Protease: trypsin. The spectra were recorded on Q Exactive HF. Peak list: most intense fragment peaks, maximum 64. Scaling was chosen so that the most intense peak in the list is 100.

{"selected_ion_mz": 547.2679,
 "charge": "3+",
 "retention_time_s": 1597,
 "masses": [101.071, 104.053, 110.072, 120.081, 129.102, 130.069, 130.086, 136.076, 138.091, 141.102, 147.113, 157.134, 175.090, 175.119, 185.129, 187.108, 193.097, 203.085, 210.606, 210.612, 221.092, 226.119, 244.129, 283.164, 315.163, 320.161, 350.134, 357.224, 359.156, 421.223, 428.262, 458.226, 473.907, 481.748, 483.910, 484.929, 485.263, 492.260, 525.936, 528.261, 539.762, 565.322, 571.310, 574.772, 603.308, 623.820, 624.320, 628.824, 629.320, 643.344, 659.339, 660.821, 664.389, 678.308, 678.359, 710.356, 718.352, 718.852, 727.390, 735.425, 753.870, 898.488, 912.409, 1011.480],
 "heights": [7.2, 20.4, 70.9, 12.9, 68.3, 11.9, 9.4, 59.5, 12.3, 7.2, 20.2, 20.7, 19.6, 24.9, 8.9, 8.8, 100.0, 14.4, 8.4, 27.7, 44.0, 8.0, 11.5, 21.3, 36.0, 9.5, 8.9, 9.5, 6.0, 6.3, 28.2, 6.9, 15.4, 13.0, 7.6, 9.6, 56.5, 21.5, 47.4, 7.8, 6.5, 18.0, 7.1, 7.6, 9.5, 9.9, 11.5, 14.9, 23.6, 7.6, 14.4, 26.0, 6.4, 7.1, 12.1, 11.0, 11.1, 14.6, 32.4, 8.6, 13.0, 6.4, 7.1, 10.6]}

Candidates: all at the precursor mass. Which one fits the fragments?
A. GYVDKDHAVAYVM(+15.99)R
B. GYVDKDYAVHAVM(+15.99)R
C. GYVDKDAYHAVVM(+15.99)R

Candidate B: GYVDKDYAVHAVM(+15.99)R.

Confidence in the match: 0.99
Marked peaks: 193.097 -> a2 | 110.072 -> immonium H | 136.076 -> immonium Y | 525.936 -> precursor-CH4SO^3+ | 221.092 -> b2 | 315.163 -> y5^2+ | 428.262 -> y4-CH4SO | 660.821 -> y11^2+ | 175.119 -> y1 | 629.320 -> y5 | 492.260 -> y4 | 283.164 -> y5-CH4SO^2+ | 104.053 -> immonium M | 565.322 -> y5-CH4SO | 473.907 -> y12^3+ | 628.824 -> y11-CH4SO^2+ | 481.748 -> y8^2+ | 678.359 -> y12-CH4SO^2+ | 244.129 -> int(DK) | 710.356 -> y12^2+ | 1011.480 -> b9 | 320.161 -> b3 | 357.224 -> y3-CH4SO | 603.308 -> y10^2+ | 350.134 -> int(DYA) | 735.425 -> y7-CH4SO | 528.261 -> y13^3+ | 574.772 -> b10^2+ | 571.310 -> y10-CH4SO^2+ | 678.308 -> b6 | 912.409 -> b8 | 458.226 -> int(VDKD) | 664.389 -> y6-CH4SO | 898.488 -> y8-CH4SO | 421.223 -> y3 | 359.156 -> int(DKD)